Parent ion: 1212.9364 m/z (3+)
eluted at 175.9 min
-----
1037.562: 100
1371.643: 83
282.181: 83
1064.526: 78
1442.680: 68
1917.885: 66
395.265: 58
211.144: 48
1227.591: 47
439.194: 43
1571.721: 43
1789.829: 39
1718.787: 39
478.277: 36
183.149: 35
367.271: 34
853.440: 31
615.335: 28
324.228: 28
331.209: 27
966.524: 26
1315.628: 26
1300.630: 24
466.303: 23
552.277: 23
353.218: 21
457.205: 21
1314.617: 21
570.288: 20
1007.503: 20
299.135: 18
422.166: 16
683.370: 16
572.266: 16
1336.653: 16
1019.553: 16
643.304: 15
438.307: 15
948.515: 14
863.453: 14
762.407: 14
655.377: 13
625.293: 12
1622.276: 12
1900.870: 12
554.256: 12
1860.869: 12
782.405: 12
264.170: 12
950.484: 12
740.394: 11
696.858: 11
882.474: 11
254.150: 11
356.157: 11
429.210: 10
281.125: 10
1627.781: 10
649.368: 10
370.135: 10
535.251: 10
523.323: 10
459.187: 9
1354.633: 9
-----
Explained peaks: 331.209 y3 +GVR, 478.277 y4 +F, 615.335 y5 +H, 762.407 y6 +F, 863.453 y7 +T, 950.484 y8 +S, 1007.503 y9 +G, 1064.526 y10 +G, 1227.591 y11 +Y, 1314.617 y12 +S, 1371.643 y13 +G, 1442.680 y14 +A, 1571.721 y15 +E, 1718.787 y16 +F, 1789.829 y17 +A, 1860.869 y18 +A, 1917.885 y19 +G, 1300.630 y26++, 282.181 b3 +APL, 395.265 b4 +L, 466.303 b5 +A, 523.323 b6 +G, 853.440 b10, 966.524 b11 +L, 1037.562 b12 +A, 1900.870 y19-NH3, 264.170 b3-H2O, 649.368 b8-H2O, 948.515 b11-H2O, 1019.553 b12-H2O, 367.271 a4, 438.307 a5, 183.149 int(PL-CO), 211.144 int(PL), 281.125 int(PSN-H2O), 299.135 int(PSN), 324.228 int(PLL), 356.157 int(PSNG), 457.205 int(PSNGT), 570.288 int(PSNGTL), 1315.628 y12 13C
Likeliest peptide: APLLAGGSADLAPSNGTLIGAAFEAGSYGGSTFHFGVR
Assignment confidence: 0.99
Competing matches: nothing close
Elemental formula: C163H246N44O51
Error: -3.7 ppm
Intensity explained: 80%
Cleavages seen: 24 of 37
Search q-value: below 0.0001
Precursor neutral mass: 3635.787 Da
Order not fixed by the main ion series: A1-L3, G7-D10, P13-I19, G36-R38

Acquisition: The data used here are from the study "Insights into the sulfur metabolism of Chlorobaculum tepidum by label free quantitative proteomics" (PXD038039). Sample origin: Chlorobaculum tepidum TLS. The protein sample was treated with trypsin for digestion. Method used for fragmentation: HCD.